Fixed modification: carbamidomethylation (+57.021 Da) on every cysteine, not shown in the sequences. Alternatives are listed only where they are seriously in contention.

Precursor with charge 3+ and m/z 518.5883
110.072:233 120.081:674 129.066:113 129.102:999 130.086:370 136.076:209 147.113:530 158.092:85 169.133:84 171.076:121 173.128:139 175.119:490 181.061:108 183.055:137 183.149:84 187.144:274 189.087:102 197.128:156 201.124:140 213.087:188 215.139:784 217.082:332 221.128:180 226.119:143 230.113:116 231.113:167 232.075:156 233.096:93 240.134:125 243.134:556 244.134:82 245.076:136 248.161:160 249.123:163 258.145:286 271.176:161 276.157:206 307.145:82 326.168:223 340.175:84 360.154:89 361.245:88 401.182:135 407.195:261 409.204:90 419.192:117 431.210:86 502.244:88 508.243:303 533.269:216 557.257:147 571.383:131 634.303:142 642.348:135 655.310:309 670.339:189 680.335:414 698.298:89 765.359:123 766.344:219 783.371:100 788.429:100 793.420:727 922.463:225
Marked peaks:
147.113,y1
276.157,y2
407.195,y3
508.243,y4
655.310,y5
783.371,y6
217.082,b2
557.257,b5
670.339,b6
129.102,y1-H2O
130.086,y1-NH3
258.145,y2-H2O
765.359,y6-H2O
766.344,y6-NH3
189.087,a2
642.348,a6
120.081,imm. F
Hits: {"TDKPDLTQFTMEK": "99%"}
Mods: none; Formula: C67H108N16O24S; Calculated mass: 1552.7443 Da; Error: -0.8 ppm; Matched intensity: 38%; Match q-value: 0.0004; Measured neutral mass: 1552.743 Da; Stretches of unproven order: T1-D2, K3-D5

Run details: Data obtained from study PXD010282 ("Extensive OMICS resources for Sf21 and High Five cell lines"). Organisms in this study: Spodoptera frugiperda and Trichoplusia ni. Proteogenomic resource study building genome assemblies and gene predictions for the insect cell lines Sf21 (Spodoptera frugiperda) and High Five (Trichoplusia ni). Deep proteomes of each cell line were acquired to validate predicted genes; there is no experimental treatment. Digestion was done with trypsin. Fragment m/z values are singly charged equivalents where a charge could be assigned, and as recorded otherwise.